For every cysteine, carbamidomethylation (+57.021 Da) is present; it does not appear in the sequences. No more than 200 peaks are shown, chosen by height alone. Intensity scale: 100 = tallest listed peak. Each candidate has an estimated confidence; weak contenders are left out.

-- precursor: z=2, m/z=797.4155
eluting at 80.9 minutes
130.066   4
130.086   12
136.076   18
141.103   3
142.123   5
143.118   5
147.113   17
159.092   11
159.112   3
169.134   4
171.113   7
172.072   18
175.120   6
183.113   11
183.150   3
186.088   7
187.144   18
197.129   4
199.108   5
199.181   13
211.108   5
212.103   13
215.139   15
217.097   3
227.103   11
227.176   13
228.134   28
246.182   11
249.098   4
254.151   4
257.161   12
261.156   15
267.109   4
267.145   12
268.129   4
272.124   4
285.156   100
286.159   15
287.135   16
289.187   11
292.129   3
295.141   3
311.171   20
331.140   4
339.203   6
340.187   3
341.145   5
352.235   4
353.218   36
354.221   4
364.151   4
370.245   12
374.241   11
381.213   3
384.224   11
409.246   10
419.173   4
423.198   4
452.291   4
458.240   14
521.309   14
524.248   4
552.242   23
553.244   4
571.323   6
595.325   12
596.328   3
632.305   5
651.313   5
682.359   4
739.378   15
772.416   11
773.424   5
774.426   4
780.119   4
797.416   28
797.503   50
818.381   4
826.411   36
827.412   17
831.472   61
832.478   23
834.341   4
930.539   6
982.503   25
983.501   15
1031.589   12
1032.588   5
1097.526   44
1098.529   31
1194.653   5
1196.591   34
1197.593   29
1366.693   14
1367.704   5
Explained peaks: 285.16 b3+ | 1097.53 y10+ | 826.41 y7+ | 1196.59 y11+ | 1098.53 y10+ isotope | 1197.59 y11+ isotope | 797.42 p++ | 228.13 b2+ | 982.50 y9+ | 172.07 internal NG | 136.08 Y immonium | 147.11 y1+ | 827.41 y7+ isotope | 739.38 y6+ | 983.50 y9+ isotope | 286.16 b3+ isotope | 1366.69 y13+ | 267.15 b3-H2O+ | 130.09 y1-NH3+ | 257.16 a3+ | 595.33 y4+ | 159.09 W immonium | 384.22 internal NGLV | 246.18 y2+ | 409.25 y3+ | 171.11 internal GL | 1367.70 y13+ isotope | 143.12 internal GL-CO | 211.11 b2-NH3+ | 682.36 y5+ | 331.14 internal GSW | 268.13 b3-NH3+ | 272.12 internal VDG | 381.21 b4-NH3+ | 596.33 y4+ isotope
Peptide matches:
1) INGLVDGVSGSWYVK 0.99
Mods: none; Theoretical neutral mass: 1592.8199 Da; Precursor error: -2.1 ppm; Backbone bonds with an ion: 12 of 14; Source protein: FAD-binding domain-containing protein (KK1_034663, A0A151RN07); Protein positions: 162-176; Observed mass: 1592.816 Da

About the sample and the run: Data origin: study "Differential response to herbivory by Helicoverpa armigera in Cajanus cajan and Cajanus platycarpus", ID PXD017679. The sample is from Cajanus cajan. Experimental condition: material: leaf. Proteolysis was carried out with trypsin. The peptides were measured on Q Exactive HF.